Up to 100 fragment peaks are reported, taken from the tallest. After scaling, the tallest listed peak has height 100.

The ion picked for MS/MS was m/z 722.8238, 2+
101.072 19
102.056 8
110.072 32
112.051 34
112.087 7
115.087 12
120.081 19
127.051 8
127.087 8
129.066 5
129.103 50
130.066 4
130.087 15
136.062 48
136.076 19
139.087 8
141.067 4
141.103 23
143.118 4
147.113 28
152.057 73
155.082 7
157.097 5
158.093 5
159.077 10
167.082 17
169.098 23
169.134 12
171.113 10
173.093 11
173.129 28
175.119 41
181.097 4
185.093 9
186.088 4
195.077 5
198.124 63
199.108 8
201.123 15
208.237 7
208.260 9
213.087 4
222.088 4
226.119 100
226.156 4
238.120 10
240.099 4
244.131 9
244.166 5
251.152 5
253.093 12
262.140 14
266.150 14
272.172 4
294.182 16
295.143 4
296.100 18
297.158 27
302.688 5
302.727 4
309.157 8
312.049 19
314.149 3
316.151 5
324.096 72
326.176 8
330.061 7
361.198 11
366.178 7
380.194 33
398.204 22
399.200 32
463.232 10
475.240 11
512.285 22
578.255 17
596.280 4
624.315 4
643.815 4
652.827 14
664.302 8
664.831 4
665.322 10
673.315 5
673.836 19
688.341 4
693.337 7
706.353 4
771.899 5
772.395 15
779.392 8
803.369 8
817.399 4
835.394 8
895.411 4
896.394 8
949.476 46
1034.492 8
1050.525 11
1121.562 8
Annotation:
* 226.119 = b3-H3PO4
* 324.096 = b3
* 129.103 = y1-H2O
* 949.476 = y8
* 399.200 = y3
* 110.072 = Imm-H
* 147.113 = y1
* 297.158 = b4-H3PO4
* 512.285 = y4
* 398.204 = b5-H3PO4
* 101.072 = Imm-Q
* 673.836 = p-H3PO4²⁺
* 296.100 = a3
* 578.255 = PDLHD internal
* 130.087 = y1-NH3
* 262.140 = y2
* 1050.525 = y9
* 475.240 = y8²⁺
* 463.232 = PDLH internal
* 244.131 = y2-H2O
* 835.394 = b9-H3PO4
* 1121.562 = y10
* 127.051 = b2-H3PO4
* 366.178 = DLH internal
* 706.353 = y6-H2O
* 688.341 = PQPDLH internal
Best hit: S[+79.9663]GVATPQPDLHDK - 99%
Formula: C58H94N17O24P | Calculated monoisotopic mass: 1443.6395 Da | Bonds covered: 7 of 12 | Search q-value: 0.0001 | Protein: non-specific serine/threonine protein kinase (stk-10, V5IQP2) | Position in protein: 77-89 | Species: Neurospora crassa | Neutral mass: 1443.633 Da

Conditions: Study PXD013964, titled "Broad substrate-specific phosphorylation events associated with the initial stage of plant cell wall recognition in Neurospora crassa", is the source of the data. The sample derives from Neurospora crassa. The protease used was trypsin. Instrument = Q Exactive.